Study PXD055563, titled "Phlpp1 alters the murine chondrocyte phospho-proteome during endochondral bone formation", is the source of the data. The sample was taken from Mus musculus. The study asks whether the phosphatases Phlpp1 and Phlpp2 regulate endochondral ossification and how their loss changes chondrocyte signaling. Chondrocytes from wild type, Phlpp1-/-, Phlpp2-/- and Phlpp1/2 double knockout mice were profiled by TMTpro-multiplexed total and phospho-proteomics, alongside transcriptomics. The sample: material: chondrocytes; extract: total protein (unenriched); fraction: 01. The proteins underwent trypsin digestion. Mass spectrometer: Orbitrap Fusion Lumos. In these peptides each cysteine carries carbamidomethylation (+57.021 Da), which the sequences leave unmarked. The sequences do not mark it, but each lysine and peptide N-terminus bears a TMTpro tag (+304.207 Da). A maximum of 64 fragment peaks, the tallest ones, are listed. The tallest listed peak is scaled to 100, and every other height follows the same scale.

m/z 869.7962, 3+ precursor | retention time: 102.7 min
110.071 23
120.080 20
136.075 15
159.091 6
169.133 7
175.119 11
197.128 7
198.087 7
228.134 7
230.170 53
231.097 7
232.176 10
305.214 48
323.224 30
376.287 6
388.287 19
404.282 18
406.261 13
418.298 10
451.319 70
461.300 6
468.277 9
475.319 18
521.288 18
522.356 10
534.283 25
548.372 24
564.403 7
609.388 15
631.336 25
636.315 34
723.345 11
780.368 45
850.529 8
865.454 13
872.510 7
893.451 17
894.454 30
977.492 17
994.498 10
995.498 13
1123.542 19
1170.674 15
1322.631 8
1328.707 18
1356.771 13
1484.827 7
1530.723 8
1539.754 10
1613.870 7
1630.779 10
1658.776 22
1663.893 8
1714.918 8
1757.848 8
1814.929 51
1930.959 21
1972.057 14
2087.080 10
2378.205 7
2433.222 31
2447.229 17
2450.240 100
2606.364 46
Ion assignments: nothing assigned
Likeliest peptide: no peptide assigned
Measured neutral mass: 2606.367 Da